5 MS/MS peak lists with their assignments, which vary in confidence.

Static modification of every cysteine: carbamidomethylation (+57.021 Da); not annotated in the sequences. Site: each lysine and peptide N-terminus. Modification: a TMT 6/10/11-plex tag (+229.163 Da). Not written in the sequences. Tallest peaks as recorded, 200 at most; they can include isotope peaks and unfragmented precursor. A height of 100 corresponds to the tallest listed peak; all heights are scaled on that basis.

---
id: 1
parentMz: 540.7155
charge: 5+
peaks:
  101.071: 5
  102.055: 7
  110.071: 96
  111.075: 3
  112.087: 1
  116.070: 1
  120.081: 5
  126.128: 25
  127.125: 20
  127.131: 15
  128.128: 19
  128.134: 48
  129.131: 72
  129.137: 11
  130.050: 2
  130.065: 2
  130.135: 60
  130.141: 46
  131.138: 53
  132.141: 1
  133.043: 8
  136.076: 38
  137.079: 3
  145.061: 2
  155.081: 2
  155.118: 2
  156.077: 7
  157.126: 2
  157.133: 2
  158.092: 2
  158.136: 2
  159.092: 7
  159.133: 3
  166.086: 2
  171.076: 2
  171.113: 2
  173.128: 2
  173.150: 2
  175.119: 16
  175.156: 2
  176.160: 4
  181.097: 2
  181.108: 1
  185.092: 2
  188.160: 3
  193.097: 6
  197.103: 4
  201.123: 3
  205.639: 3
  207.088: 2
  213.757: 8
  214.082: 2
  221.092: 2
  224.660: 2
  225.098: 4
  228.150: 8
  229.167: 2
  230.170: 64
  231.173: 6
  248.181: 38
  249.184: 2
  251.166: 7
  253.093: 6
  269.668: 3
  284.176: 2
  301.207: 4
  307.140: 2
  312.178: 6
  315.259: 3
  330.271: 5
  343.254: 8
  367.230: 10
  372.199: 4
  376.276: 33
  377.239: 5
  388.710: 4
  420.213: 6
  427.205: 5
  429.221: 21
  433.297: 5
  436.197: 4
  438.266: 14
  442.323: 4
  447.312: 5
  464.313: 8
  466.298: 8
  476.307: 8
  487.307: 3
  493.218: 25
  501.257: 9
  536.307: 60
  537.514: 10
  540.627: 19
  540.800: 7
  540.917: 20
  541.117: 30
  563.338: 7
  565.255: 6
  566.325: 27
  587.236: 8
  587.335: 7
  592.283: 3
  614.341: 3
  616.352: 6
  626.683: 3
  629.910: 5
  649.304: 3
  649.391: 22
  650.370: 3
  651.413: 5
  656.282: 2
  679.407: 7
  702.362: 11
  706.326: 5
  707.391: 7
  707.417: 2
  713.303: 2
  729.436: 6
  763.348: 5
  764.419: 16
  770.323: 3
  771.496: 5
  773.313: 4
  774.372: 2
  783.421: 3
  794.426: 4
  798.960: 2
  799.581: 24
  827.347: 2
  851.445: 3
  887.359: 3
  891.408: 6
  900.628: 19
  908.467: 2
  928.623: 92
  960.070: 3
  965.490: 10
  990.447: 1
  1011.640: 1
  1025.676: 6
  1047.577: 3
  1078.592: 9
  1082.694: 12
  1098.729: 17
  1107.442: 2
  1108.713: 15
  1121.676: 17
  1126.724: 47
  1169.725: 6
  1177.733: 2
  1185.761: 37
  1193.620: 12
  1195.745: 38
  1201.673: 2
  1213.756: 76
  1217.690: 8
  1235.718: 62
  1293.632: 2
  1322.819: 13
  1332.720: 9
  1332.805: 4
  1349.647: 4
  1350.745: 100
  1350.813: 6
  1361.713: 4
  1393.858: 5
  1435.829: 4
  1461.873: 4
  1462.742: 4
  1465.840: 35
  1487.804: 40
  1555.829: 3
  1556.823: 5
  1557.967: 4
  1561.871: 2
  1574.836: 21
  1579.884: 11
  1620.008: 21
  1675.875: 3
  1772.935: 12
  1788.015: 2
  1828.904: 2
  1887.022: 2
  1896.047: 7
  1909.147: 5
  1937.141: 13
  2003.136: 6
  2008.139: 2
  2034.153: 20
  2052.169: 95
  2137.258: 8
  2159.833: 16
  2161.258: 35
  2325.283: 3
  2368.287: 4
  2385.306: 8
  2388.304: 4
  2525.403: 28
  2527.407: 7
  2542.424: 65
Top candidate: unassigned

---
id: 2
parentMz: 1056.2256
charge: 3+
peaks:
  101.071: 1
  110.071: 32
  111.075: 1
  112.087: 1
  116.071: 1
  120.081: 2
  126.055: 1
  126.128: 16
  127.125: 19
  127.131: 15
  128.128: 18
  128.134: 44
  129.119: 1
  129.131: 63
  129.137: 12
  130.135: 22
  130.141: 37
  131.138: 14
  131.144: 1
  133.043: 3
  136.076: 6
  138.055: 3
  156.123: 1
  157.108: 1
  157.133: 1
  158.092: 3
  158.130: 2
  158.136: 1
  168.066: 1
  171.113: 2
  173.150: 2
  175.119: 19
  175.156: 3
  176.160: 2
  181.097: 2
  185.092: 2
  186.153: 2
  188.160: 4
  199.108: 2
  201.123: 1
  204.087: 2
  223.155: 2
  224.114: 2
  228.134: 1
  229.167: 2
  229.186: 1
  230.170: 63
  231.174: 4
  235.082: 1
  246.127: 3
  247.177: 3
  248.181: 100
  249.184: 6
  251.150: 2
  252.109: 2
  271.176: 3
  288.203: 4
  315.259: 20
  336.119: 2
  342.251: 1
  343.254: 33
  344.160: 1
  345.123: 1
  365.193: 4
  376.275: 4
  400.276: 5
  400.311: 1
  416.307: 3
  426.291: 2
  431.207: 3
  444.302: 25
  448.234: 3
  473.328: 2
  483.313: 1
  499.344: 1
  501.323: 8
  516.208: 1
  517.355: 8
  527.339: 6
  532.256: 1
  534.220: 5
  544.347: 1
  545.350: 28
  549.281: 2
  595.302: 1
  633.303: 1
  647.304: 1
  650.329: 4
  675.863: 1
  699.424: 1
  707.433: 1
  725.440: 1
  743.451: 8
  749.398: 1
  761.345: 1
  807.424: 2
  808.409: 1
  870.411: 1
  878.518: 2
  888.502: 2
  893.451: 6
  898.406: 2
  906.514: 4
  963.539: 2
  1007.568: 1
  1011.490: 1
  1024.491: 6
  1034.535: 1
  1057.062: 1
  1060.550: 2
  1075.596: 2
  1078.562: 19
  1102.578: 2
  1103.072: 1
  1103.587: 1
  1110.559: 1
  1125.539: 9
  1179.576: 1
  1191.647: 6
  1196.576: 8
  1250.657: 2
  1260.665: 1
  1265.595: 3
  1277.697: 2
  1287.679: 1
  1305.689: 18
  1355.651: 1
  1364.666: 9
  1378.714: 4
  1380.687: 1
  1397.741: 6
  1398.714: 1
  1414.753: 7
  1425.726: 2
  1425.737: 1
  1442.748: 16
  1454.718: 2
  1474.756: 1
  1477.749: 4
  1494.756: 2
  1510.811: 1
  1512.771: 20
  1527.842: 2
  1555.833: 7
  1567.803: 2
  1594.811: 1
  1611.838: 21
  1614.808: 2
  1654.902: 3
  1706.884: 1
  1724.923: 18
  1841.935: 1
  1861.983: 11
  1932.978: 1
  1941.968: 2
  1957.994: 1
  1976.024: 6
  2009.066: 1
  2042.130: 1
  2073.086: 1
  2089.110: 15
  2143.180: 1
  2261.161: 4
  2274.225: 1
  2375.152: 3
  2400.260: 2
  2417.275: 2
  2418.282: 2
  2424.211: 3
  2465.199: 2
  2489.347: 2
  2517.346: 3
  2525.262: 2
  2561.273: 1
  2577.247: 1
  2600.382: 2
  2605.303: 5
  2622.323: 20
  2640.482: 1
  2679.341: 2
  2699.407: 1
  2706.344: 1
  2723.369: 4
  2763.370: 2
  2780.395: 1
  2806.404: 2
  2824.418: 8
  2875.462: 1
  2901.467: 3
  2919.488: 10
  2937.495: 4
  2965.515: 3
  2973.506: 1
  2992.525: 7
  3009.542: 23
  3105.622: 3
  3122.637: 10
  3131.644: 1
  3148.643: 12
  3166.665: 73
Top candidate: LTYLGCASVNAPRSEVEALRMMSILR - 0.60; else something unlisted - 0.40
Ions assigned:
112.09	R-NH3 immonium
126.13	tag reporter
127.13	tag reporter
127.13	tag reporter
128.13	tag reporter
128.13	tag reporter
129.13	tag reporter
129.14	tag reporter
130.14	tag reporter
130.14	tag reporter
131.14	tag reporter
131.14	tag reporter
133.04	C(cam) immonium
136.08	Y immonium
157.11	y1-H2O
158.09	y1-NH3
175.12	y1
230.17	intact tag
231.17	intact tag isotope
271.18	y2-NH3
288.20	y2
315.26	a1
343.25	b1
416.31	a2
426.29	b2-H2O
444.30	b2
888.50	y7-H2O
2261.16	b19
2400.26	b20-NH3
2417.28	b20
2418.28	b20 isotope
2679.34	b22
2706.34	y24-NH3
2723.37	y24
2806.40	y25-H2O
2824.42	y25
2992.53	b25
3166.67	precursor

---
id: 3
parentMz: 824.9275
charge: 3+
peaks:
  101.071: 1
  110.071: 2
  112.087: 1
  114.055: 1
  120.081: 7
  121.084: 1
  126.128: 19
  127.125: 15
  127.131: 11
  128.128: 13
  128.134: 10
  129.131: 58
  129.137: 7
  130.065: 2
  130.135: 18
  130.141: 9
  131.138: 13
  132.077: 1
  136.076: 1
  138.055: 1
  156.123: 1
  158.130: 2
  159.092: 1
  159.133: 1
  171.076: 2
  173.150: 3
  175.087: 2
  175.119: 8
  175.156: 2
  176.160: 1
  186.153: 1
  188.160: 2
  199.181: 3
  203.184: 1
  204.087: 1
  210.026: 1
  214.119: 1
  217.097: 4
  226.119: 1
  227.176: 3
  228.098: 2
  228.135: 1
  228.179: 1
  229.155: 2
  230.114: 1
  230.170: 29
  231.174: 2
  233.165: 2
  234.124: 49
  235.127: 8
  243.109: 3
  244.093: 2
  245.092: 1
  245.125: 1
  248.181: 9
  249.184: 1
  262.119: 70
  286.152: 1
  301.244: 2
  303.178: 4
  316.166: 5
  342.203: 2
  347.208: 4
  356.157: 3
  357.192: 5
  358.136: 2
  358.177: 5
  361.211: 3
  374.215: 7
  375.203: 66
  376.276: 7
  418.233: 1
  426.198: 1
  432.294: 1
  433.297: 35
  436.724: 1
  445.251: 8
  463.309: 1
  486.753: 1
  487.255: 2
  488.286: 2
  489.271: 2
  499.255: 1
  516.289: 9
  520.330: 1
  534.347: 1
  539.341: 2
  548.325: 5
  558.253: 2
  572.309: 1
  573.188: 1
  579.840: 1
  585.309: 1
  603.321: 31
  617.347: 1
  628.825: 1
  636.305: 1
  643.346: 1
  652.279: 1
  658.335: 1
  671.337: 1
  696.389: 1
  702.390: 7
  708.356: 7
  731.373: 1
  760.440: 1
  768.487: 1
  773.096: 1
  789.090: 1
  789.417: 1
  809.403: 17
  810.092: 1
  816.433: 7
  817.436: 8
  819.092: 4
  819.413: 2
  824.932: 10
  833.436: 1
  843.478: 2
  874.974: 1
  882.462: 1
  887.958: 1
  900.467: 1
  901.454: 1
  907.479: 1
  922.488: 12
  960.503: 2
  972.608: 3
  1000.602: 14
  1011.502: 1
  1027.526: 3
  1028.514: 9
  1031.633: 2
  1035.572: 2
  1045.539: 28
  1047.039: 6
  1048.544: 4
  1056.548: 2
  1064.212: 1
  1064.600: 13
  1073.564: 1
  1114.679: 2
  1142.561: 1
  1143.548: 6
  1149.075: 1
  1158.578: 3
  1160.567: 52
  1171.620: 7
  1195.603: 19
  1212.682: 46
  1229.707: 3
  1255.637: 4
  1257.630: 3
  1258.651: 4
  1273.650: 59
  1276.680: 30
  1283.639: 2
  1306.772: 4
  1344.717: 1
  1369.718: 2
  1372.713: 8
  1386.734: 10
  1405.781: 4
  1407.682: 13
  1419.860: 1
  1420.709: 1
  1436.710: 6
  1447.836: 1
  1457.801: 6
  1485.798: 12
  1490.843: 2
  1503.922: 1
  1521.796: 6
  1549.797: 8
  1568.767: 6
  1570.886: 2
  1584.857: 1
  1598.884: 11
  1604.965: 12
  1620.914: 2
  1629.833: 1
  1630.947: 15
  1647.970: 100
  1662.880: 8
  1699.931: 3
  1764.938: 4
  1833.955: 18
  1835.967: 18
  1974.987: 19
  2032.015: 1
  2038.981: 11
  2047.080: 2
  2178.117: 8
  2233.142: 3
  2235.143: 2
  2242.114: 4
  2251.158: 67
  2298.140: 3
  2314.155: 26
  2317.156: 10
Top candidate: none found

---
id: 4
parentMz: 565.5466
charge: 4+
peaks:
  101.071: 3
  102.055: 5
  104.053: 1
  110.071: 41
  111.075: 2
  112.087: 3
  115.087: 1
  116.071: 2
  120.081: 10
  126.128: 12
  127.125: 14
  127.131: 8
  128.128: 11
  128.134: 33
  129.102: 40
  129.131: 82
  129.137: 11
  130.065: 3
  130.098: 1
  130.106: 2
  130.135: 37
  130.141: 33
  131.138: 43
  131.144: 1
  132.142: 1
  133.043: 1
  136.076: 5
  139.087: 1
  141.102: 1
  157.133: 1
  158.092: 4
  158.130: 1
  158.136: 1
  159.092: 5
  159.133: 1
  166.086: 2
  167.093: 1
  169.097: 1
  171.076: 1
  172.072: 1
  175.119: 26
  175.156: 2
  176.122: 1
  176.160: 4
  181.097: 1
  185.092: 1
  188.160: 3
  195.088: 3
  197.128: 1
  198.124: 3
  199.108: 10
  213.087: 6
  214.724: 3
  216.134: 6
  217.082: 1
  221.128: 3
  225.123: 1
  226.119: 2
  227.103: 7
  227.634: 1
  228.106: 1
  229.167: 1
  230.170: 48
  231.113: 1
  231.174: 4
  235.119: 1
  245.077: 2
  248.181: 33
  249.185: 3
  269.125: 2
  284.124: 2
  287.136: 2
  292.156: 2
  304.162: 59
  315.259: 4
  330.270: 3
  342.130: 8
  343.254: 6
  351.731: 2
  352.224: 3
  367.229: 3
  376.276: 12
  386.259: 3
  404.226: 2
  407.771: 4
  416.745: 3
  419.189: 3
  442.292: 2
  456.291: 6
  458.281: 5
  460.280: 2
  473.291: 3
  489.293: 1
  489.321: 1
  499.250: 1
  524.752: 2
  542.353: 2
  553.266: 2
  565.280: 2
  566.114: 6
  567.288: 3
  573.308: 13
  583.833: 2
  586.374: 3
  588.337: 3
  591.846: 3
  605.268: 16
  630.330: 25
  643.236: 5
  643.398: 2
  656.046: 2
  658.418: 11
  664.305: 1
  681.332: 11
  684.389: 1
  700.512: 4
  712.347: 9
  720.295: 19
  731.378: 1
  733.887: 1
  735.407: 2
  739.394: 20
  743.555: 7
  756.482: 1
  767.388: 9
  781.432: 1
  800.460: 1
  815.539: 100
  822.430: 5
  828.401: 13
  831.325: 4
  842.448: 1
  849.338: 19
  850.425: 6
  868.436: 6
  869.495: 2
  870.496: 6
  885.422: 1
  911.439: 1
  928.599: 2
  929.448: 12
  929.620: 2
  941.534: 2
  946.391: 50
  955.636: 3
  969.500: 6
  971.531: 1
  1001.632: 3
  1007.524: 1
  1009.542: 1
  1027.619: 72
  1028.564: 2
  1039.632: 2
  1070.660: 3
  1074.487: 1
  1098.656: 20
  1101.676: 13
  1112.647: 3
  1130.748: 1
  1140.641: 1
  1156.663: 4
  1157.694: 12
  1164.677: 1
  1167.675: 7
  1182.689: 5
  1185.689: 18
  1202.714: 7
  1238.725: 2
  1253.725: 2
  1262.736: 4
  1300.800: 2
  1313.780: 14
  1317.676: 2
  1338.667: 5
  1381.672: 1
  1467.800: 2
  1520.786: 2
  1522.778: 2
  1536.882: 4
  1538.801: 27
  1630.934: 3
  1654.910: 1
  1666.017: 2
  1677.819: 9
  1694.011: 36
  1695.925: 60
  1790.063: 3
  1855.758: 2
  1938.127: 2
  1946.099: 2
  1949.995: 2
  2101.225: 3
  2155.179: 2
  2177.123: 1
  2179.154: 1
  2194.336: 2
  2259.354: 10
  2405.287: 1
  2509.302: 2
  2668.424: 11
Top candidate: none found

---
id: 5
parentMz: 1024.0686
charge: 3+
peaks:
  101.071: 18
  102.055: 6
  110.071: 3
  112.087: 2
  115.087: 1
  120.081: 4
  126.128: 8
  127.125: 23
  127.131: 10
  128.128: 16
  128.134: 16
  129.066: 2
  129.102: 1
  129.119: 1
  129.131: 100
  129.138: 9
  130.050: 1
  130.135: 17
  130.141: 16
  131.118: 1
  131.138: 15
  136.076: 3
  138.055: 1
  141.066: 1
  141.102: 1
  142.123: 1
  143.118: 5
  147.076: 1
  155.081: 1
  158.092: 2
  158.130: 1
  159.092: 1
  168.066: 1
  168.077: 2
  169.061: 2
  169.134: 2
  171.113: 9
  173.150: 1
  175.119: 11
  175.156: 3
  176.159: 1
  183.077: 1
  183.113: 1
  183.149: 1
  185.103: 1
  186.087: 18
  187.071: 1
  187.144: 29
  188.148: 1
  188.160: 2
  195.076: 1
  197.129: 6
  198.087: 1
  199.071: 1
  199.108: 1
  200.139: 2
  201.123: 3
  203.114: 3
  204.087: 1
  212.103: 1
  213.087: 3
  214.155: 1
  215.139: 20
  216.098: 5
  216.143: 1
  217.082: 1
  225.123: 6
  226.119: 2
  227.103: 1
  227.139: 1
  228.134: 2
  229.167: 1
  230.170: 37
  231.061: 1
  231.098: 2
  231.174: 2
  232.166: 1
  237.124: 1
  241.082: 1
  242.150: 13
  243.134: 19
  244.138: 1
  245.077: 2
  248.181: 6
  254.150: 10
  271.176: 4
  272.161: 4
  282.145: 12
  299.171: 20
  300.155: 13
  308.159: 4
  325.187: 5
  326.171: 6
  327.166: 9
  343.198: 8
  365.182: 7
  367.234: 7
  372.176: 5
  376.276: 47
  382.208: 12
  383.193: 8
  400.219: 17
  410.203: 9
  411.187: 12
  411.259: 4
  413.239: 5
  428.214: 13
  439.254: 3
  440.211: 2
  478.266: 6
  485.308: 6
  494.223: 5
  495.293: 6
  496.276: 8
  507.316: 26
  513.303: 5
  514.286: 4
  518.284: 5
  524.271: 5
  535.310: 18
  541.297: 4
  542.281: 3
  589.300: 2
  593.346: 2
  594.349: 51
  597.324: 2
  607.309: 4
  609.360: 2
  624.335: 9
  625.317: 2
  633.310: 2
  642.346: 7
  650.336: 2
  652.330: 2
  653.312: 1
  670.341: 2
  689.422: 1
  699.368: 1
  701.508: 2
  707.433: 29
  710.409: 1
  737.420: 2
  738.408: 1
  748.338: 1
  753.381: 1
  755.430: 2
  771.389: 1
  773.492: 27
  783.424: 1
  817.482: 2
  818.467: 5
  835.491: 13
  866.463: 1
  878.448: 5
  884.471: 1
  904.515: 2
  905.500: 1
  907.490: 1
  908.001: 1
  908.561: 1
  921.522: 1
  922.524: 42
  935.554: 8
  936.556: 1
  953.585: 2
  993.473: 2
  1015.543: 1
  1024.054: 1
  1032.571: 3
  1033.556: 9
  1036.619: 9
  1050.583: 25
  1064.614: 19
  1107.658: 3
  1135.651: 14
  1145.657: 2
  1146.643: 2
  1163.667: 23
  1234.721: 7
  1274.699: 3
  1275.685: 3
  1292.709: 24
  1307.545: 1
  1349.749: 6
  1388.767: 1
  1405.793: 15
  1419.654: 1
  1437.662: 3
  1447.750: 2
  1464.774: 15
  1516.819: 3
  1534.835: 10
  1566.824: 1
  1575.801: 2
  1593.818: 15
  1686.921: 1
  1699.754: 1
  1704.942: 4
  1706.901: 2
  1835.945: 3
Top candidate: not identified

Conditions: The sample is from Homo sapiens. Cleavage enzyme: trypsin. Data were collected on Q Exactive HF-X. Charge deconvolution was applied to those fragments whose charge was readable.